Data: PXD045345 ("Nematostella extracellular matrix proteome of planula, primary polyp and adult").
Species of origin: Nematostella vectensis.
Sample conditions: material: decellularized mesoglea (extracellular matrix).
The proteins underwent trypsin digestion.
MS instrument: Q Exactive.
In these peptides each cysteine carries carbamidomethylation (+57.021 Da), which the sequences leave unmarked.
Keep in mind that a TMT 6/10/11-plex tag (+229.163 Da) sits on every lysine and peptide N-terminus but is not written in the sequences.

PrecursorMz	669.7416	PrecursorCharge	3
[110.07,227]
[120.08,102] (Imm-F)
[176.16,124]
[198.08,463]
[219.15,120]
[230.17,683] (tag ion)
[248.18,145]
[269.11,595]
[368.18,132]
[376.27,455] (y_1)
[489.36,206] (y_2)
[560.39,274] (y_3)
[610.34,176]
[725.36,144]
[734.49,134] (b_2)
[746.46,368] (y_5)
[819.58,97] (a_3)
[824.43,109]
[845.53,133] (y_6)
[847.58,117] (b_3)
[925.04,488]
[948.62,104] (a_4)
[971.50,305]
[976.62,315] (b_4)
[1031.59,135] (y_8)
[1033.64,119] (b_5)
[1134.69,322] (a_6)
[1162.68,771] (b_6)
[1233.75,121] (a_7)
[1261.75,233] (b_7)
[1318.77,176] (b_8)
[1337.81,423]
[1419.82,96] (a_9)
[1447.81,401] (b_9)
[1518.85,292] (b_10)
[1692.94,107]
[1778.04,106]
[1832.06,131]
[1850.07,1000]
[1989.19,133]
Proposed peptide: FKLEGEVGEALK [99%]
Share of listed intensity explained: 53%; Observed mass: 2006.203 Da; Order not fixed by the main ion series: F1-K2